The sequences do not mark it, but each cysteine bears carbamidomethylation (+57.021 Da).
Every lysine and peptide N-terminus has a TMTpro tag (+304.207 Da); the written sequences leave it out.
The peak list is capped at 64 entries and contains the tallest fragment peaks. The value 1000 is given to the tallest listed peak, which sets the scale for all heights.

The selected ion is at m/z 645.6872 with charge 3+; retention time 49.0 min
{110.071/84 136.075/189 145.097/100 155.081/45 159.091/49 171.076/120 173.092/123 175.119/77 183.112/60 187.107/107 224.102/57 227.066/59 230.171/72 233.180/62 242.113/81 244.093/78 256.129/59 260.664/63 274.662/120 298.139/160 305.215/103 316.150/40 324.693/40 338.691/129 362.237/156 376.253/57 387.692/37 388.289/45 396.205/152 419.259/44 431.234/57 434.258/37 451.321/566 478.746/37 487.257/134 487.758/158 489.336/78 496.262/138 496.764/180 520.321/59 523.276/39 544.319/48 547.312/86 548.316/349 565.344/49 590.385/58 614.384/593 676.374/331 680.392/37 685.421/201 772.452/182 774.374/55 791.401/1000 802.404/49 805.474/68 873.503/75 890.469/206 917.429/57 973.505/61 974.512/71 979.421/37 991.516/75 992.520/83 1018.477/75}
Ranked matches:
1. GWQDVTATSAYK	near certain
Mods: only the fixed ones; Formula: C75[13C]14H137N17[15N]4O26; Precursor mass error: +0.2 ppm; Matched intensity: 63%; Source protein: Tumor protein D52 (TPD52, P55327); Protein positions: 126-137; Protein's organism: Homo sapiens
Fragment ions:
Y immonium	136.075
internal-TA-CO	145.097
internal-TA-H2O	155.081
W immonium	159.091
internal-TA	173.092
internal-QD	244.093
internal-DVT-H2O	298.139
tag ion	305.215
internal-DVT	316.150
b1	362.237
y1	451.321
a2	520.321
b2	548.316
y2	614.384
b3	676.374
y3	685.421
y4	772.452
b4-NH3	774.374
b4	791.401
y5	873.503
b5	890.469
b6-H2O	973.505
b6-H2O iso1	974.512
b6	991.516
b6 iso1	992.520

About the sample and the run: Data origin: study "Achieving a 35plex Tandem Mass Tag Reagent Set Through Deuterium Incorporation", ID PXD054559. The sample under study is from Homo sapiens. Experimental condition: material: cells. The protease used was trypsin. Fragmentation | HCD.